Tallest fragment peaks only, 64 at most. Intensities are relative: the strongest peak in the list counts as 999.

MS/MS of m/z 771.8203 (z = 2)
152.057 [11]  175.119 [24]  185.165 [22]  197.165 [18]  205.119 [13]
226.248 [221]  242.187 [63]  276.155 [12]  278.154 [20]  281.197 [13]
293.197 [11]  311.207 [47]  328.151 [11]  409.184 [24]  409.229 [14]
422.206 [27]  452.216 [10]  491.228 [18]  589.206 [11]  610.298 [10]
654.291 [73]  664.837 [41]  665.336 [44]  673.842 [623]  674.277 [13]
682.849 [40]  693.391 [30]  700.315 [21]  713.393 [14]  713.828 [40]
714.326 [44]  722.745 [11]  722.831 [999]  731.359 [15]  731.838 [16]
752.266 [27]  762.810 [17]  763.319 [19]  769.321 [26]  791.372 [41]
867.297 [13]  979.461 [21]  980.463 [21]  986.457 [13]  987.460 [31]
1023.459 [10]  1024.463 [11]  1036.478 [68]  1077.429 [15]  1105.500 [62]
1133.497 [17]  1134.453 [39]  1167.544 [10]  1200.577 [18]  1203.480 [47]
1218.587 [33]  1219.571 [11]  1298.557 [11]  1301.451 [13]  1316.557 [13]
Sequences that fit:
- KIS(+79.97)GPLDYS(+79.97)GSMK | 95%
Modifications: phosphorylation on S3 and phosphorylation on S9; Formula: C60H101N15O26P2S; Monoisotopic mass: 1541.6238 Da; Matched intensity: 53%; Bonds covered: 8 of 12; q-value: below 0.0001; Source protein: (thale cress) hypothetical protein (AXX17_At1g73560, A0A178WI32)
Labelled peaks:
* 722.831 = precursor-98^2+
* 654.291 = y6-98
* 1036.478 = y10-98
* 242.187 = b2
* 311.207 = b3-98
* 1203.480 = y11-98
* 791.372 = b7
* 1134.453 = y10
* 693.391 = b7-98
* 422.206 = y4
* 752.266 = y6
* 769.321 = y7-98
* 409.184 = b3
* 980.463 = y9-98 iso1
* 979.461 = y9-98
* 278.154 = y2
* 763.319 = precursor-18^2+ iso1
* 491.228 = y5-98
* 762.810 = precursor-18^2+
* 1077.429 = y9
* 867.297 = y7
* 1301.451 = y11
* 1316.557 = y12-98
* 1024.463 = b9-98 iso1
* 589.206 = y5
* 1298.557 = b12-98
* 1023.459 = b9-98

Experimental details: Species sampled: Arabidopsis thaliana. Recorded for this sample: strain: Col-0; genotype: wild type; material: root; treatment: abscisic acid (ABA); dose: 50 µM; time: 0 min; extract: phosphopeptide enrichment (HAMMOC). Digestion protease: trypsin. Mass spectrometer: Q Exactive. Fragmentation method: HCD.